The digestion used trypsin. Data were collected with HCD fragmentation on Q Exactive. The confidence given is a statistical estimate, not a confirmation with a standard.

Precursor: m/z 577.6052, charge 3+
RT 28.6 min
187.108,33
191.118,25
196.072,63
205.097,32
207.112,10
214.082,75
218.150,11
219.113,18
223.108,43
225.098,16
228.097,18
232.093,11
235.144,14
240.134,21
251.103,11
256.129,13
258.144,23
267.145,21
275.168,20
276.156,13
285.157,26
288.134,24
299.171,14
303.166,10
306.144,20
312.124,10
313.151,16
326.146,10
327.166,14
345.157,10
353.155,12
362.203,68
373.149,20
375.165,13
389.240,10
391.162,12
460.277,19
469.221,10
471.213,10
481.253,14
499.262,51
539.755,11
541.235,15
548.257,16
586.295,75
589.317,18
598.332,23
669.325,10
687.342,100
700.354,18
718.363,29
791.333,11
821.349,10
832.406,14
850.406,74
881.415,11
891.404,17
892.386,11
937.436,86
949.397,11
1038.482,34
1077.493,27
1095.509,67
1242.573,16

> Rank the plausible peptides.
GSSVSAFGTSYTSHSGAK
Assignment confidence: 99%

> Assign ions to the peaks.
y7	687.342
y9	937.436
b3-H2O	214.082
y6	586.295
y8	850.406
y4	362.203
y11	1095.509
y5	499.262
internal SY-CO	223.108
y10	1038.482
internal SV	187.108
internal FG	205.097
y11-H2O	1077.493
internal AF-CO	191.118
internal SAF-H2O	288.134
y3-NH3	258.144
internal SAF	306.144
y3	275.168
internal AF	219.113
b4-H2O	313.151
y11++	548.257
y12	1242.573
internal SH	225.098
y5-H2O	481.253
internal HSGA	353.155
b3	232.093
y2	218.150
internal SY	251.103
y7-H2O	669.325
y9++	469.221
internal TSH	326.146